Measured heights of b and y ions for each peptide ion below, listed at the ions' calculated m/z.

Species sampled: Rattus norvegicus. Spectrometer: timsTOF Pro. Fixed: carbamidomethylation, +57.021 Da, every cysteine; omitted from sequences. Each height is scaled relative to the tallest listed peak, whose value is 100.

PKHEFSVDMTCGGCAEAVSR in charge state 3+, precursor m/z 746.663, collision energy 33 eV
-----
262.15; 47 <y2>,
361.22; 37 <y3>,
363.21; 16 <b3>,
413.22; 46 <b7^2+>,
432.26; 84 <y4>,
470.73; 73 <b8^2+>,
492.26; 66 <b4>,
533.72; 68 <y10^2+>,
536.25; 82 <b9^2+>,
561.30; 63 <y5>,
584.25; 89 <y11^2+>,
586.77; 62 <b10^2+>,
632.34; 69 <y6>,
639.32; 42 <b5>,
649.77; 63 <y12^2+>,
666.79; 86 <b11^2+>,
695.30; 89 <b12^2+>,
707.28; 74 <y13^2+>,
723.81; 56 <b13^2+>,
726.36; 8 <b6>,
792.37; 67 <y7>,
803.83; 35 <b14^2+>,
825.43; 46 <b7>,
849.39; 61 <y8>,
903.87; 49 <b16^2+>,
906.41; 54 <y9>,
939.38; 35 <b17^2+>,
940.45; 77 <b8>,
988.92; 52 <b18^2+>,
1006.92; 41 <y18^2+>,
1066.44; 100 <y10>,
1071.49; 7 <b9>,
1167.49; 22 <y11>,
1172.54; 36 <b10>,
1298.53; 14 <y12>
-----

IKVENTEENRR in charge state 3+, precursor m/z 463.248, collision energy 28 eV
-----
223.14; 2 <y3^2+>,
242.19; 3 <b2>,
287.66; 2 <y4^2+>,
331.22; 1 <y2>,
341.25; 2 <b3>,
352.18; 2 <y5^2+>,
402.70; 2 <y6^2+>,
445.26; 2 <y3>,
459.72; 15 <y7^2+>,
470.30; 2 <b4>,
472.24; 1 <b8^2+>,
524.24; 27 <y8^2+>,
529.26; 1 <b9^2+>,
573.78; 100 <y9^2+>,
574.31; 6 <y4>,
584.34; 1 <b5>,
607.31; 2 <b10^2+>,
637.83; 45 <y10^2+>,
685.39; 2 <b6>,
703.35; 1 <y5>,
804.40; 3 <y6>,
814.43; 1 <b7>,
918.44; 2 <y7>,
943.47; 1 <b8>,
1047.48; 1 <y8>,
1146.55; 1 <y9>
-----

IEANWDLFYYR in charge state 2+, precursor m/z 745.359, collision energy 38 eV
-----
243.13; 100 <b2>,
338.18; 53 <y2>,
428.21; 40 <b4>,
501.25; 75 <y3>,
648.31; 99 <y4>,
761.40; 84 <y5>,
876.43; 90 <y6>,
1062.50; 91 <y7>,
1176.55; 62 <y8>,
1247.58; 26 <y9>,
1376.63; 48 <y10>
-----